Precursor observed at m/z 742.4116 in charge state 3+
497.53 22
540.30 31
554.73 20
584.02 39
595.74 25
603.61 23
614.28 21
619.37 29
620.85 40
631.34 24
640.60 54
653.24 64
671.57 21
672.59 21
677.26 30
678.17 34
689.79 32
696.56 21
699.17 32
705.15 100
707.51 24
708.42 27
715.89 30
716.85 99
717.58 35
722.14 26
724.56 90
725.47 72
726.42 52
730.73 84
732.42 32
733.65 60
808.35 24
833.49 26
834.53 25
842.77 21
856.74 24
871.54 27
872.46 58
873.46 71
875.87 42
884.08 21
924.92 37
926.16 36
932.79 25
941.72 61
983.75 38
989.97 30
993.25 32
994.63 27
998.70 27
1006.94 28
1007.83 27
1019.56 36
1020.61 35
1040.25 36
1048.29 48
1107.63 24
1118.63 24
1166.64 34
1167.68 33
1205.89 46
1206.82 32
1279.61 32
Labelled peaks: 631.34 y(6) | 732.42 y(7) | 833.49 y(8) | 1019.56 y(9) | 1118.63 y(10) | 1006.94 y(18)²⁺ | 653.24 b(6) | 994.63 b(9) | 1107.63 b(10) | 554.73 b(10)²⁺ | 983.75 b(18)²⁺ | 1040.25 b(19)²⁺ | 614.28 y(6)-NH3 | 884.08 y(16)-H2O²⁺
Peptide call: VIDLN(+0.98)PDLIIVWTTQGADIK (0.75) / VIDLNPDLIIVWTTQGADIK picked at isotope +1 (0.05) / something else (0.20)
Measured neutral mass: 2224.213 Da

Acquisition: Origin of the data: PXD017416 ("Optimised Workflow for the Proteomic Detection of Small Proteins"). Sample species: Bacillus subtilis subsp. subtilis str. 168. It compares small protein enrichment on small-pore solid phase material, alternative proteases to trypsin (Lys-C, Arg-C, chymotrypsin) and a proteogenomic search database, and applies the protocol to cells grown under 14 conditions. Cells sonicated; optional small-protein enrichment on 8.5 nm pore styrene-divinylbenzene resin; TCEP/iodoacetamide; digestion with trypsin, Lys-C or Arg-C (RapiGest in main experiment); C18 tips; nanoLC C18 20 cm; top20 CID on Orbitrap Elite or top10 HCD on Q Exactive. Recorded for this sample: strain: 168 trp+; material: cells (intracellular proteins); extract: Lys-C digest; method: LTQ Orbitrap Elite, CID. The digestion used trypsin. Fragmentation by CID. Fragment masses are of low resolution, good to about 0.5 m/z.